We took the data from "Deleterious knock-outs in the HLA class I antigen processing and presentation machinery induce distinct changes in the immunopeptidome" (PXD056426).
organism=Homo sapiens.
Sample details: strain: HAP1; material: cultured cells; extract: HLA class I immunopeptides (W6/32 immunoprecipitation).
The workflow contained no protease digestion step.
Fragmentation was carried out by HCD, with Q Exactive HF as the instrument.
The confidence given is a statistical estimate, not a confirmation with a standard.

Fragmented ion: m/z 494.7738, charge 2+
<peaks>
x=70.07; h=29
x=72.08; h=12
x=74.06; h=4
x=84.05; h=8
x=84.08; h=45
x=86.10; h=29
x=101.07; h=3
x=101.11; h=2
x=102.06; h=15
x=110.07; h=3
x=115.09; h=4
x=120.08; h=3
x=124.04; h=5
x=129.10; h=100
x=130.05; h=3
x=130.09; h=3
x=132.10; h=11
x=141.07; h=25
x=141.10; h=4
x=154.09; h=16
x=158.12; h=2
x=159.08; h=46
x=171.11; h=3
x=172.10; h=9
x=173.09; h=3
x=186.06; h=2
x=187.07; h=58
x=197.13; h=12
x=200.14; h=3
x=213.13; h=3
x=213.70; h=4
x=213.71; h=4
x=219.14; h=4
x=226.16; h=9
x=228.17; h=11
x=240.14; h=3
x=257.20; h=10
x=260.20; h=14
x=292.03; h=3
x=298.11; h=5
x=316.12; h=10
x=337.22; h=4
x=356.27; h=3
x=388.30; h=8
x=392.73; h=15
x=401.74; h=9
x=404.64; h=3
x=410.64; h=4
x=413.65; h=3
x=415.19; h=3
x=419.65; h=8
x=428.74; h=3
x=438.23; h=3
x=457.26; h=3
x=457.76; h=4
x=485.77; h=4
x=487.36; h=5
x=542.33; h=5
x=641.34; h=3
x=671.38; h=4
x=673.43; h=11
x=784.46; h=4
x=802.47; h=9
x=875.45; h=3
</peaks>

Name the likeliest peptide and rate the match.
#1 GEEGEVKKL, 0.99

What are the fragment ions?
72.08 -> imm. V; 84.05 -> imm. E-H2O; 84.08 -> imm. K-NH3; 86.10 -> imm. L/I; 101.11 -> imm. K; 102.06 -> imm. E; 132.10 -> y1; 159.08 -> a2; 187.07 -> b2; 260.20 -> y2; 298.11 -> b3-H2O; 316.12 -> b3; 337.22 -> y6^2+; 356.27 -> VKK internal; 388.30 -> y3; 392.73 -> y7-H2O^2+; 401.74 -> y7^2+; 415.19 -> EGEV internal; 457.26 -> y8-H2O^2+; 457.76 -> y8-H2O^2+ iso1; 485.77 -> prec-H2O^2+; 487.36 -> y4; 673.43 -> y6; 784.46 -> y7-H2O; 802.47 -> y7

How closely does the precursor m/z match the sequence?
Referenced to the computed m/z of 494.7691, the error is +9.5 ppm.

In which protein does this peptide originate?
Protein SCAF11 (SCAF11, Q99590), residues 487 to 495.

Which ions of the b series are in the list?
b2 and b3.